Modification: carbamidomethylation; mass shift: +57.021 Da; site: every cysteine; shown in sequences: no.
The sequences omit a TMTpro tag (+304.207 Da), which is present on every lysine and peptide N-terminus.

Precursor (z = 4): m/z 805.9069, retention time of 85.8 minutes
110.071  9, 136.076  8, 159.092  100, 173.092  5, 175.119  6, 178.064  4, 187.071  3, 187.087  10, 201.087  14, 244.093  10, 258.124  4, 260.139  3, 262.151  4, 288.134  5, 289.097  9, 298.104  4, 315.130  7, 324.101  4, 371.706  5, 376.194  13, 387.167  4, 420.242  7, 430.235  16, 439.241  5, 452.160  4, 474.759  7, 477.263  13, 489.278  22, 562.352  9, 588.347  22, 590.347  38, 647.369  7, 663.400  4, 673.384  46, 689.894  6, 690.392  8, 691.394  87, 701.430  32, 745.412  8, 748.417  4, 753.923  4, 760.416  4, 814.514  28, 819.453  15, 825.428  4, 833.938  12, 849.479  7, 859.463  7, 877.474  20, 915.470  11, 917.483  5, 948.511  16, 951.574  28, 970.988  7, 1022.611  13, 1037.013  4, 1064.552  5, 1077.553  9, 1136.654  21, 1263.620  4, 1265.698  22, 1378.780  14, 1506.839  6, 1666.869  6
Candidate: DGLTWAEADQYCQLENAHLLVINSR, probability 0.99
Modifications: only the fixed ones; Chemical formula: C134[13C]7H219N37[15N]2O45S; Backbone bonds with an ion: 24 of 24; Residues the ladder does not order: none
Fragment ions: 110.071 = imm(H), 136.076 = imm(Y), 159.092 = imm(W), 173.092 = internal AE-CO, 175.119 = y1, 187.071 = internal AD, 201.087 = internal AE, 244.093 = internal DQ, 258.124 = internal WA, 260.139 = internal TW-CO, 262.151 = y2, 288.134 = internal TW, 289.097 = internal CQ, 315.130 = internal ADQ, 324.101 = internal YC, 376.194 = y3, 387.167 = internal WAE, 420.242 = b1, 452.160 = internal QYC, 477.263 = b2, 489.278 = y4, 562.352 = a3, 588.347 = y5, 590.347 = b3, 663.400 = a4, 673.384 = b4-H2O, 689.894 = y12(2+), 690.392 = y12(2+) 13C, 691.394 = b4, 701.430 = y6, 745.412 = y13-NH3(2+), 753.923 = y13(2+), 814.514 = y7, 825.428 = y14-NH3(2+), 833.938 = y14(2+), 849.479 = a5, 859.463 = b5-H2O, 877.474 = b5, 915.470 = y15(2+), 948.511 = b6, 951.574 = y8, 970.988 = y16-NH3(2+), 1022.611 = y9, 1037.013 = y17(2+), 1077.553 = b7, 1136.654 = y10, 1263.620 = b9, 1265.698 = y11, 1378.780 = y12, 1506.839 = y13, 1666.869 = y14

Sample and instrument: Species listed for the study: Acyrthosiphon pisum and Mus musculus. Experimental condition: material: tissue membrane protein fraction (pooled TMT mix of six tissues); tmt channels: kidney, heart, brain, liver, brown adipose tissue, white adipose tissue (2 replicates each), tissue mixture; extract: SDC-ACE enriched de-palmitoylated peptides; method: TMTpro labelling, high pH RP fractionation, Orbitrap Exploris 480, HCD; fraction: high pH fraction 04. Protease for the digest: trypsin. Fragmentation was carried out by HCD.